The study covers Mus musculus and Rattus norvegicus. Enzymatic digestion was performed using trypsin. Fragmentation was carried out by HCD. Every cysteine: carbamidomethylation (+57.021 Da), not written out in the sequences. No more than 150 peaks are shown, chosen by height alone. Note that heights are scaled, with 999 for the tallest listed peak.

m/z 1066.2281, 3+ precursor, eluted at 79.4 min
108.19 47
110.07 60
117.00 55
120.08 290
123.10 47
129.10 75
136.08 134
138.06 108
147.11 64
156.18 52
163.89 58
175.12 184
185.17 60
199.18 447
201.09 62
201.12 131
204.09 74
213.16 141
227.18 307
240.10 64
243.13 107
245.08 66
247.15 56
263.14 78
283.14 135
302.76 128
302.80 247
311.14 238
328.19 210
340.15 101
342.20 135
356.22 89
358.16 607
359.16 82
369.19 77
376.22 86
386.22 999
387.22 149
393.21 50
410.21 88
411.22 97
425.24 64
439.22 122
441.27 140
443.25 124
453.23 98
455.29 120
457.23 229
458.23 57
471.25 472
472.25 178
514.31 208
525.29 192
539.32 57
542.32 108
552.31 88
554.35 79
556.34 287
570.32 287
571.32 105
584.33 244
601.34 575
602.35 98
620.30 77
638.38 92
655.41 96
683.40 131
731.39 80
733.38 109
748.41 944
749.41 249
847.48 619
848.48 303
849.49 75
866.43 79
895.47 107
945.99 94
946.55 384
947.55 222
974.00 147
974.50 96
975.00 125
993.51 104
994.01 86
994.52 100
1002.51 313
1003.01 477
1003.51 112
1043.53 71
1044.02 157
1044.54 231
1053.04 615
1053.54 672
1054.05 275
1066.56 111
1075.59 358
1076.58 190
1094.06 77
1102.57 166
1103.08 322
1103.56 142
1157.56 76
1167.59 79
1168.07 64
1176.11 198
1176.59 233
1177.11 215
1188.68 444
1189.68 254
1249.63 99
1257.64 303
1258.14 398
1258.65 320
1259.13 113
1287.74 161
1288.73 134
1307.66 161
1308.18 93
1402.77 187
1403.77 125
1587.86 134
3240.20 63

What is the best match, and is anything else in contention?
LLEDLVYFVTGGTNSGQDVLEVVFSKPNR (very strong, 99%)

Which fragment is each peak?
386.22 is y_3+; 748.41 is y_6+; 1053.54 is y_20++ 13C; 847.48 is y_7+; 1053.04 is y_20++; 358.16 is internal LED; 601.34 is y_5+; 1003.01 is y_19++ 13C; 471.25 is b_4+; 199.18 is a_2+; 1188.68 is y_10+; 1258.14 is y_23++ 13C; 946.55 is y_8+; 1075.59 is y_9+; 1258.65 is y_23++ 13C2; 1002.51 is y_19++; 227.18 is b_2+; 848.48 is y_7+ 13C; 1257.64 is y_23++; 120.08 is Imm-F; 556.34 is a_5+; 1054.05 is y_20++ 13C2; 1189.68 is y_10+ 13C; 749.41 is y_6+ 13C; 584.33 is b_5+; 311.14 is internal YF; 457.23 is internal EDLV; 947.55 is y_8+ 13C; 328.19 is internal DLV; 514.31 is y_4+; 1176.11 is y_22++; 1076.58 is y_9+ 13C; 1402.77 is y_12+; 175.12 is y_1+; 1102.57 is y_21++; 1287.74 is y_11+; 387.22 is y_3+ 13C; 974.00 is y_18++; 213.16 is internal LV; 441.27 is internal VLEV; 283.14 is internal YF-CO; 342.20 is internal VLE; 1587.86 is y_14+; 136.08 is Imm-Y; 201.12 is internal VT; 683.40 is b_6+; 975.00 is y_18++ 13C2; 1403.77 is y_12+ 13C; 443.25 is a_4+; 1003.51 is y_19++ 13C2; 243.13 is internal LE; 993.51 is y_19-H2O++; 340.15 is internal LED-H2O; 994.52 is y_19-H2O++ 13C2; 453.23 is b_4-H2O+; 602.35 is y_5+ 13C; 974.50 is y_18++ 13C; 655.41 is a_6+; 356.22 is b_3+; 410.21 is internal VYF; 376.22 is internal LVY; 994.01 is y_19-H2O++ 13C; 359.16 is internal LED 13C; 731.39 is y_6-NH3+; 1167.59 is y_22-NH3++; 263.14 is internal VY; 369.19 is y_3-NH3+; 1094.06 is y_21-NH3++; 849.49 is y_7+ 13C2; 245.08 is internal ED; 185.17 is internal LV-CO; 458.23 is internal EDLV 13C; 247.15 is internal FV

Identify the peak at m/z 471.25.
Ion b_4+ is the peak at m/z 471.25: the first 4 residues (LLED), charge 1+.

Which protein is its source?
Inositol 1,4,5-trisphosphate-gated calcium channel ITPR1 (Itpr1, P11881, Mus musculus), residues 476 to 504 (not unique: other genes encoding it, 1).

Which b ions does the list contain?
b2, b3, b4, b5 and b6.